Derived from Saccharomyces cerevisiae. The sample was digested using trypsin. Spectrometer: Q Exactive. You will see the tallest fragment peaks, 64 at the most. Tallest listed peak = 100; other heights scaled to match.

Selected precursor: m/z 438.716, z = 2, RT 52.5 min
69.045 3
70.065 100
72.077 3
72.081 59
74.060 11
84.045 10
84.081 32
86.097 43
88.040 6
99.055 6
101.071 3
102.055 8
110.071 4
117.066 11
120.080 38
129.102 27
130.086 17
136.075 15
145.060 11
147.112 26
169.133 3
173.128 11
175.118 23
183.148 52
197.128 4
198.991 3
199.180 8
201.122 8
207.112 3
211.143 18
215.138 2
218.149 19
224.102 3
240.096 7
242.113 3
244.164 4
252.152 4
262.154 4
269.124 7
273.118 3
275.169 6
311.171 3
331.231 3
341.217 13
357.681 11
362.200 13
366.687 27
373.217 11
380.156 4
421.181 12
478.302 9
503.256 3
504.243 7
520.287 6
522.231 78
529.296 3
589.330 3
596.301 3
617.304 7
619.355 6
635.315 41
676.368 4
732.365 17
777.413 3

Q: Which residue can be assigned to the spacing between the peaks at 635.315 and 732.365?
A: They sit 97.050 apart, and that matches proline (P) (residue mass 97.053).

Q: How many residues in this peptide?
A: Residue count: 8.

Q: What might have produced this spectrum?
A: GSPLTMDR (0.99)

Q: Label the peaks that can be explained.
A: 175.118 (y1); 421.181 (y3); 522.231 (y4); 635.315 (y5); 732.365 (y6); 366.687 (y6++); 145.060 (b2); 242.113 (b3); 273.118 (y2-NH3); 617.304 (y5-H2O); 357.681 (y6-H2O++); 224.102 (b3-H2O); 117.066 (a2); 183.148 (int(PL-CO)); 197.128 (int(LT-H2O)); 211.143 (int(PL)); 215.138 (int(LT)); 70.065 (immonium P); 74.060 (immonium T); 86.097 (immonium L/I); 88.040 (immonium D)
Likely also present: EQVFPTR [z=2] - 373.217 (y3); 504.243 (b4); 520.287 (y4); 619.355 (y5)